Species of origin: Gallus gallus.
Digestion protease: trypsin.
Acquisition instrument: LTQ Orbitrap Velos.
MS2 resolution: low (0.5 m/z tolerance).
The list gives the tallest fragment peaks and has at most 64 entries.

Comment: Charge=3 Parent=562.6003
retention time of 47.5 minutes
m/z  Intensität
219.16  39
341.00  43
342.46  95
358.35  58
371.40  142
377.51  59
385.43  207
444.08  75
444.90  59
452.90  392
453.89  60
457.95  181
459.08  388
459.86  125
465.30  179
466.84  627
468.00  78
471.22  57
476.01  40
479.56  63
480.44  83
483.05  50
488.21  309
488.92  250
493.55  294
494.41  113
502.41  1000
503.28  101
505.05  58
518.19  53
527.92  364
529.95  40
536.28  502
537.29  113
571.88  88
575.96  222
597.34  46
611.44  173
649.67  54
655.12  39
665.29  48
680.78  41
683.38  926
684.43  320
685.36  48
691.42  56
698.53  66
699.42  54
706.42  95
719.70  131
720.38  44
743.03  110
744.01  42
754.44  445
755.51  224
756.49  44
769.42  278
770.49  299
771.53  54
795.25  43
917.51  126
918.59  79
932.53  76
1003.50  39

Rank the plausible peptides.
* SNRWPGAYAFAC[+57.0215]GTK 99%

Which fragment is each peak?
y6²⁺ 342.46
b3 358.35
b7²⁺ 385.43
b8-H2O²⁺ 457.95
y8²⁺ 459.08
y4 465.30
b8²⁺ 466.84
b9²⁺ 502.41
y5 536.28
y5 isotope 537.29
y11²⁺ 571.88
b10²⁺ 575.96
b11²⁺ 611.44
y6 683.38
y6 isotope 684.43
b12²⁺ 691.42
b6 698.53
b13²⁺ 719.70
y13²⁺ 743.03
y7 754.44
y7 isotope 755.51
b7 769.42
b14²⁺ 770.49
y8 917.51
y8 isotope 918.59
b8 932.53
b9 1003.50

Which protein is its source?
Radial spoke head component 4A (LOC107049033, A0A8V0YSE6), residues 563 to 577.

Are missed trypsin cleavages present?
1 altogether: after R3.